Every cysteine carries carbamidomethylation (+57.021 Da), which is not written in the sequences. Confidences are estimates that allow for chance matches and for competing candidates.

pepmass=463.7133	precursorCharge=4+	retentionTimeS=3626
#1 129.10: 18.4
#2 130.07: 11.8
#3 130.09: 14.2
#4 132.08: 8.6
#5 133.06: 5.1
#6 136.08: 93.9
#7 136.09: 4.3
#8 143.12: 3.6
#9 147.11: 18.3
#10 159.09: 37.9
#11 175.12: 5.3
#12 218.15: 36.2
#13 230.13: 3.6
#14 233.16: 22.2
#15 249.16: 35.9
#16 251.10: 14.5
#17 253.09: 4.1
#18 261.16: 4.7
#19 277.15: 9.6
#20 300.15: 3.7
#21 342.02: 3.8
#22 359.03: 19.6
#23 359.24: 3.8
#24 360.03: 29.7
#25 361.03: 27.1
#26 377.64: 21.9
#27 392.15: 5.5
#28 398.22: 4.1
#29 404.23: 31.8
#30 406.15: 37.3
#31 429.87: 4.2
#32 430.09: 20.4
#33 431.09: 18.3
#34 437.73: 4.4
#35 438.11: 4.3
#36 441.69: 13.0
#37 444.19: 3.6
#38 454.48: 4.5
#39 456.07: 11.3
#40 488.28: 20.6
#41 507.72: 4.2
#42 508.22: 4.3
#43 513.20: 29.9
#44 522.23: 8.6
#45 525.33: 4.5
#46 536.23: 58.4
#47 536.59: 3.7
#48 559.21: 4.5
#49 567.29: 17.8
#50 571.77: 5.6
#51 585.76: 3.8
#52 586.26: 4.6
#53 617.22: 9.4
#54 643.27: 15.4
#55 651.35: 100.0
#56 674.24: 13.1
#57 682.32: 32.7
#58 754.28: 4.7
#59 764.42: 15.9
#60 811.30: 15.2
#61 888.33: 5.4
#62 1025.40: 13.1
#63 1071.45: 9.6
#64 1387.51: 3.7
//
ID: FLHDDRDDGVDYWAK
Conf.: almost certain, 99%
Calculated monoisotopic mass: 1850.8224 Da; Mass error: +0.9 ppm; Cleavages seen: 9 of 14; Protein's organism: Homo sapiens; Precursor neutral mass: 1850.824 Da; Order not shown by the fragments: F1-L2, D4-D8
Fragment annotation:
147.11	y1
218.15	y2
404.23	y3
567.29	y4
682.32	y5
261.16	b2
398.22	b3
507.72	b8++
1071.45	b9
536.23	b9++
585.76	b10++
643.27	b11++
129.10	y1-H2O
130.09	y1-NH3
441.69	b7-NH3++
233.16	a2
253.09	int HD
444.19	int RDDG
136.08	imm. Y
159.09	imm. W
586.26	b10++ 13C

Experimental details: Source organism: Homo sapiens. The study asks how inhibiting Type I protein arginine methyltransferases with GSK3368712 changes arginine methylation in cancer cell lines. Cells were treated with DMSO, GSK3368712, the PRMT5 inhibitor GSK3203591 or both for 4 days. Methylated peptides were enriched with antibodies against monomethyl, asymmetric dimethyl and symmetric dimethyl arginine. Digestion of the proteins employed trypsin. MS2 fragmentation method: HCD.